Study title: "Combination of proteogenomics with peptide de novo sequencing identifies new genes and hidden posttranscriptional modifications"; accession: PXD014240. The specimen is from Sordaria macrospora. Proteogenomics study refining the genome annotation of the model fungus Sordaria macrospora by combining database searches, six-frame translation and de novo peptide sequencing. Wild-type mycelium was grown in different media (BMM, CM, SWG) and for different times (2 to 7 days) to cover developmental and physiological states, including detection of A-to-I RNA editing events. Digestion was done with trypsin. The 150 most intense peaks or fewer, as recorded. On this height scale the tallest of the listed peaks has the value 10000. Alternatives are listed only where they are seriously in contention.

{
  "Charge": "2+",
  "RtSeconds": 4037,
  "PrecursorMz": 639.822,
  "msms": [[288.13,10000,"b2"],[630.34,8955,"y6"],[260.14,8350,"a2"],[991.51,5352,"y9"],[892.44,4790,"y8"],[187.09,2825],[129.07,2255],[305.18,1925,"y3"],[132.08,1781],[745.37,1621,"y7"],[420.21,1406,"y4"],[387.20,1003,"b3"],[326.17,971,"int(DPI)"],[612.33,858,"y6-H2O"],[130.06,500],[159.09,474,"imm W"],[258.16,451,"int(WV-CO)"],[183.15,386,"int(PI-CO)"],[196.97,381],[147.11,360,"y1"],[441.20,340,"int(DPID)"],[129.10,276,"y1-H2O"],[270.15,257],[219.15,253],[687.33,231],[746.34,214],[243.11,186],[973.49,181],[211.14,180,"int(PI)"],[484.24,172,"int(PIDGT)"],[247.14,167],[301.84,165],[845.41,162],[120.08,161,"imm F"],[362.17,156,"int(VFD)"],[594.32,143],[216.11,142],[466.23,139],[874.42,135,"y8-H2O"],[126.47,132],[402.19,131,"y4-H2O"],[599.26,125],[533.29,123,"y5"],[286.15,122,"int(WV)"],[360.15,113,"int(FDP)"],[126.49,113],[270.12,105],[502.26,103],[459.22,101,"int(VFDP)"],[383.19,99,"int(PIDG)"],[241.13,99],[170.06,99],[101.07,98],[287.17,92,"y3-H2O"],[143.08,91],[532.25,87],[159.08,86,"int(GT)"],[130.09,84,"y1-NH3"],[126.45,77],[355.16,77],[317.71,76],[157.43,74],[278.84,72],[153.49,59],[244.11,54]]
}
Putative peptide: TWVFDPIDGTK
Confidence in the match: confident
Other candidates: -
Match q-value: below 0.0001
Protein match: 3'(2'),5'-bisphosphate nucleotidase (SMACR_04112, A0A8S8ZIN2)
Residues: 150-160
Measured neutral mass: 1277.629 Da